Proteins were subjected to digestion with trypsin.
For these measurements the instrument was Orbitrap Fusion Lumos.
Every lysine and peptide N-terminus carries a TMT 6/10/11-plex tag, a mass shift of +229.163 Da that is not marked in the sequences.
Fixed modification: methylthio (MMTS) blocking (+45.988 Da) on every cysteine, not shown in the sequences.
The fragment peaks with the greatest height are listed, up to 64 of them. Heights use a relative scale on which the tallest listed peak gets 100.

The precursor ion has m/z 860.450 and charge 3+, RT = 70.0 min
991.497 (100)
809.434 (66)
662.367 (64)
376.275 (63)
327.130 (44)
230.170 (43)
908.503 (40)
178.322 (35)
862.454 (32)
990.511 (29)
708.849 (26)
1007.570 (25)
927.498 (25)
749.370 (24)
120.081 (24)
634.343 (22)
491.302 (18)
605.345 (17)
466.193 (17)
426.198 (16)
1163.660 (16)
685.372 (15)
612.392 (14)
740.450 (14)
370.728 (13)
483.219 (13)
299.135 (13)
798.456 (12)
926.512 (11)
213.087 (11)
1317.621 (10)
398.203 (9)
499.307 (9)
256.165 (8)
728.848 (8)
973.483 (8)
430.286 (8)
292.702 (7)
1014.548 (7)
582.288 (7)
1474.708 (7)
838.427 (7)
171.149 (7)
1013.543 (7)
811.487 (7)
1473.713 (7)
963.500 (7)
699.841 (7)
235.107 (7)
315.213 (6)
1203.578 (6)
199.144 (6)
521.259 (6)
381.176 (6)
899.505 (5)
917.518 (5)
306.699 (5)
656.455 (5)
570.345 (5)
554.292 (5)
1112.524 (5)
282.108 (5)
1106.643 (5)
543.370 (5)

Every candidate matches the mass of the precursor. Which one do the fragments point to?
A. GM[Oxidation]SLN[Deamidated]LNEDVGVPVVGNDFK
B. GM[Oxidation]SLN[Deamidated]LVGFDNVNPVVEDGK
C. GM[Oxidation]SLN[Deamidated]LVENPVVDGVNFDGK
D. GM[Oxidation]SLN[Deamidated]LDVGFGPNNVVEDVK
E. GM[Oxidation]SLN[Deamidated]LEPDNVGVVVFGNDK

GM[Oxidation]SLN[Deamidated]LEPDNVGVVVFGNDK, candidate E. For the b and y ions, the match counts are 8 for A, 5 for B, 7 for C, 5 for D and 17 for E.

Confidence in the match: 0.99
Annotated peaks: 120.081 is F immonium | 171.149 is internal VV-CO | 199.144 is internal VV | 213.087 is internal PD | 230.170 is whole tag | 256.165 is internal VGV | 327.130 is internal PDN | 376.275 is y1 | 426.198 is internal PDNV | 483.219 is internal PDNVG | 491.302 is y2 | 521.259 is b3 | 570.345 is b4-CH4SO | 582.288 is internal PDNVGV | 605.345 is y3 | 634.343 is b4 | 662.367 is y4 | 685.372 is b5-CH4SO | 749.370 is b5 | 798.456 is b6-CH4SO | 809.434 is y5 | 862.454 is b6 | 908.503 is y6 | 927.498 is b7-CH4SO | 963.500 is a7 | 973.483 is b7-H2O | 991.497 is b7 | 1007.570 is y7 | 1106.643 is y8 | 1163.660 is y9 | 1203.578 is b9 | 1317.621 is b10 | 1473.713 is b12 | 1474.708 is b12 isotope